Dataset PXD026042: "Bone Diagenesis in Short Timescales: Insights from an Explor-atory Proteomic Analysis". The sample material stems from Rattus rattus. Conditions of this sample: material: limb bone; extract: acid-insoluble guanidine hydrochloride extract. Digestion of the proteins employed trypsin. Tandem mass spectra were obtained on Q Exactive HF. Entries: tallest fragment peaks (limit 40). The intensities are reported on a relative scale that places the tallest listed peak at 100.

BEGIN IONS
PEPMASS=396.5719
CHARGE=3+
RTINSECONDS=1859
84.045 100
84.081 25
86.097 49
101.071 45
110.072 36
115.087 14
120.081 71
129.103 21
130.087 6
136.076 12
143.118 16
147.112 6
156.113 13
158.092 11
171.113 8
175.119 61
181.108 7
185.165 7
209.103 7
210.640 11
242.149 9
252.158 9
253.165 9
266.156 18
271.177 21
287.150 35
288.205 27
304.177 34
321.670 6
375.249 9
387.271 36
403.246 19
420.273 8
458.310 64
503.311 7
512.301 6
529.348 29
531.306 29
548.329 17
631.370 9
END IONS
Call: FRVQQAAVLR
Posterior probability: 99%
Other contenders: -
Precursor mass error: +0.3 ppm
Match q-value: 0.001
From protein: Metalloendopeptidase (Bmp1, F1M798)
Residues whose order the peaks leave open: F1-R2
Interpreted peaks:
ion	m/z
imm Q-NH3	84.045
imm L/I	86.097
imm Q	101.071
imm F	120.081
internal AV-CO	143.118
y1-NH3	158.092
internal AV	171.113
y1	175.119
internal AAV	242.149
b4++	266.156
y2-NH3	271.177
b2-NH3	287.150
y2	288.205
b2	304.177
b5-NH3++	321.670
a3	375.249
y3	387.271
b3	403.246
y4	458.310
a4	503.311
y9-NH3++	512.301
y5	529.348
b4	531.306